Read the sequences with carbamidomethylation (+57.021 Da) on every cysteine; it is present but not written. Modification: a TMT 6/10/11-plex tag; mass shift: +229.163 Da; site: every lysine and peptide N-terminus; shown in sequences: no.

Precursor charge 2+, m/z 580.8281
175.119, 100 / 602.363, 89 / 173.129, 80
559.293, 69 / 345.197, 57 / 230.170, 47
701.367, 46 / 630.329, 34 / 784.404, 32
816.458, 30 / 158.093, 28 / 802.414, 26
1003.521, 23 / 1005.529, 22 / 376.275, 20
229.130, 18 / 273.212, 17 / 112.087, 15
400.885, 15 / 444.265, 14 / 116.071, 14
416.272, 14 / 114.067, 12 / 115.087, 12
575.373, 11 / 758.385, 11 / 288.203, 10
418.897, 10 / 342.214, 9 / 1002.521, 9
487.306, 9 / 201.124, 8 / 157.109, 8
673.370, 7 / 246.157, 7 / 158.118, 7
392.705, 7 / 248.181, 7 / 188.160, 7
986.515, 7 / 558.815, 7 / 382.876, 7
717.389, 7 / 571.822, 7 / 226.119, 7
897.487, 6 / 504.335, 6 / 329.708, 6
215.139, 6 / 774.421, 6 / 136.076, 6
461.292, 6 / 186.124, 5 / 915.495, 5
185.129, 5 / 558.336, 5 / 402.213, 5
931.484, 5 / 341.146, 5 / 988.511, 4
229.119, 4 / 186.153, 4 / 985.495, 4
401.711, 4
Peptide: DVDAATLAR
Confidence: high
Calculated mass: 1159.6400 Da | Precursor mass error: +1.4 ppm | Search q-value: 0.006 | Protein: Desmin (Des, P31001) | Taxon: Mus musculus | Specificity: one end was not made by the enzyme
Ions assigned: [(175.119, "y1"), (602.363, "y6"), (559.293, "b3"), (345.197, "b1"), (230.170, "whole tag"), (701.367, "b5"), (630.329, "b4"), (784.404, "b6-H2O"), (816.458, "y8"), (158.093, "y1-NH3"), (802.414, "b6"), (229.130, "y2-NH3"), (112.087, "R-NH3 immonium"), (444.265, "b2"), (416.272, "a2"), (342.214, "y3-NH3"), (157.109, "y1-H2O"), (673.370, "a5"), (246.157, "y2"), (717.389, "y7"), (571.822, "parent-H2O++"), (897.487, "b7-H2O"), (215.139, "int. TL"), (774.421, "a6"), (915.495, "b7"), (185.129, "int. LA")]

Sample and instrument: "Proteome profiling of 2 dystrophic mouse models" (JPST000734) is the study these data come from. Sample species: Mus musculus. Conditions of this sample: strain: C57BL/6 background; material: tibialis anterior muscle; health: mixed: healthy and Duchenne muscular dystrophy models; time: 16 weeks of age; multiplexed genotypes: wild type, mdx, mdx52 (3 mice each); fraction: IEF fraction 19. Peptides were generated by digestion with trypsin. Spectra were acquired by HCD fragmentation; the instrument was Q Exactive.